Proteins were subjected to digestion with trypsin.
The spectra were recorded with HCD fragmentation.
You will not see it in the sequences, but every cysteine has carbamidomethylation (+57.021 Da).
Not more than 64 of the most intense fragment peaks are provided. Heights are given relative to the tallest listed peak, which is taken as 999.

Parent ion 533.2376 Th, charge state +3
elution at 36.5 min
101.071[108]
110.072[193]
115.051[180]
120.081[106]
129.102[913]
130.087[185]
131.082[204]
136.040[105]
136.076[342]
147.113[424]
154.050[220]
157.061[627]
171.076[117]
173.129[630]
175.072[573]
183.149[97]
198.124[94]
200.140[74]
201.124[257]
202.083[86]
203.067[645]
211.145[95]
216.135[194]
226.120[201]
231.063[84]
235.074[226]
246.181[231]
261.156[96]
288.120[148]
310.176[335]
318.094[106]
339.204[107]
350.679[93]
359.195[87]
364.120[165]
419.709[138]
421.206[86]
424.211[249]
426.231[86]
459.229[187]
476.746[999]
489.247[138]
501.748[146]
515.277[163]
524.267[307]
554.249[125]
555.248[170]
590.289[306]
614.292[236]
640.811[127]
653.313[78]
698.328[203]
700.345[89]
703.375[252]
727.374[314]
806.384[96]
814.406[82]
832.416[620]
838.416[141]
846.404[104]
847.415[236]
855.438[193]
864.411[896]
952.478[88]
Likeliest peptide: SDDSNSKPNVDEYK
Match confidence: high
PTMs: none | Intensity explained: 34% | Cleavages seen: 7 of 13 | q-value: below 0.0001 | Measured neutral mass: 1596.691 Da | Stretches of unproven order: S1-D2, S4-K7, P8-N9, D11-E12
Ion assignments: y1-H2O (129.102), y7 (864.411), b2 (203.067), a2 (175.072), y1 (147.113), Imm-Y (136.076), y2 (310.176), y12²⁺ (698.328), y1-NH3 (130.087), y11²⁺ (640.811), y4 (554.249), b3 (318.094), y7-H2O (846.404), y3-H2O (421.206), y5 (653.313)
Another precursor seems to contribute: SM[Oxidation]ELTANER [z=2] - b2 (235.074), b3 (364.120), y5 (590.289), y6 (703.375), y7 (832.416)